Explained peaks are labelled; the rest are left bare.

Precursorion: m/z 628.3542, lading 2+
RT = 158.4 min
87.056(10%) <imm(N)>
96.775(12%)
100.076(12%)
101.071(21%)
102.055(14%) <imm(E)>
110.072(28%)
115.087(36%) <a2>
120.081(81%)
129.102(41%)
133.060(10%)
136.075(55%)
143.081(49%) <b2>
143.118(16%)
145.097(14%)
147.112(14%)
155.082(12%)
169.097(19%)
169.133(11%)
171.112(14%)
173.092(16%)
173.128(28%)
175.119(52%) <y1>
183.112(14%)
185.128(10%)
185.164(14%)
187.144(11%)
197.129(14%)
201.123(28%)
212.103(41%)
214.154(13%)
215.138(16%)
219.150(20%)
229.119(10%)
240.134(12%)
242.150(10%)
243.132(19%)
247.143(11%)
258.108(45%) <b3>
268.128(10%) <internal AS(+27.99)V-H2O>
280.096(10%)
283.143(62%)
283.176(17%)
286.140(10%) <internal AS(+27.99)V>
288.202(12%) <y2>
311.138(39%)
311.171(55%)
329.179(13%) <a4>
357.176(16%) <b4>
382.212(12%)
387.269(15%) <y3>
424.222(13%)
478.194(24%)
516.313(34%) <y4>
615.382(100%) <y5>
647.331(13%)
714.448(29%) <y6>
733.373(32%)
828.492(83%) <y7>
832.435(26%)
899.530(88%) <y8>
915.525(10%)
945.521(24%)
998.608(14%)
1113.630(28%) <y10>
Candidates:
#1 AAS(+27.99)VANVVEVLR (prob. 90%)
Precursor error: +0.5 ppm
Share of listed intensity explained: 39%
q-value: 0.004
Precursor neutral mass: 1254.694 Da

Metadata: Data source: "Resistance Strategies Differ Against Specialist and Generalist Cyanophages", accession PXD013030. Sample details: organism: Synechococcus; treatment: cyanophage infection. Proteins were digested with trypsin. Fragmentation: HCD; instrument: Q Exactive.